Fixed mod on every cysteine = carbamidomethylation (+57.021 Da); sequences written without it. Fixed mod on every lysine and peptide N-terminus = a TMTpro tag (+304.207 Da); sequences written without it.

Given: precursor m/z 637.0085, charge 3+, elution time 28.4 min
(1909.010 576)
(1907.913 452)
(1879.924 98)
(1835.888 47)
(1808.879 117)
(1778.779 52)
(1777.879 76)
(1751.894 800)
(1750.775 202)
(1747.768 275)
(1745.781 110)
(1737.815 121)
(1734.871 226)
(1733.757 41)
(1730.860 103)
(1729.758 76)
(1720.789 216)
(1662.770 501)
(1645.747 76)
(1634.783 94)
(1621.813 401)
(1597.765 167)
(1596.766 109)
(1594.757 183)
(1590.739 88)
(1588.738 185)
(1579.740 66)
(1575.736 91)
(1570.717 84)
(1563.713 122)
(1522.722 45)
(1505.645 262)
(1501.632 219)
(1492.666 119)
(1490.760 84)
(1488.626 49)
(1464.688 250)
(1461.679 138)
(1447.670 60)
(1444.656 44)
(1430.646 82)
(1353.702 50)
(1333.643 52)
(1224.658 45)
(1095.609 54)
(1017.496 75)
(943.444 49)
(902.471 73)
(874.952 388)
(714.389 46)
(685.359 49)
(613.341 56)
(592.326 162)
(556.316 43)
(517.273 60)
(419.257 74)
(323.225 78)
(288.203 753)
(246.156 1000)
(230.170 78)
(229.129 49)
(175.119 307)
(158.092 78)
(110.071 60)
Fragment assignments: 288.203 -> y2 | 1909.010 -> p | 1621.813 -> b8 | 175.119 -> y1 | 1490.760 -> y9 | 158.092 -> y1-NH3 | 419.257 -> b1 | 110.071 -> imm H | 1095.609 -> y6 | 1353.702 -> y8 | 685.359 -> b3 | 943.444 -> b5 | 1224.658 -> y7 | 556.316 -> b2
Likeliest peptide: NHEEEMKDLR, 99%
Calculated mass: 1908.0020 Da
Precursor error: +0.9 ppm
Protein's organism: Homo sapiens
Stretches of unproven order: M6-D8

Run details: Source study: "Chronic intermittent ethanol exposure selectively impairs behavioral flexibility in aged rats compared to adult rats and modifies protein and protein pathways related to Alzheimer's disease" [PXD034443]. The sample comes from Rattus norvegicus. The sample: material: hippocampus; time: aged (70 weeks old at start); tmt mix: ethanol gavage and water gavage rats; fraction: 14. The protein sample was treated with trypsin for digestion. Note that the instrument was Q Exactive HF.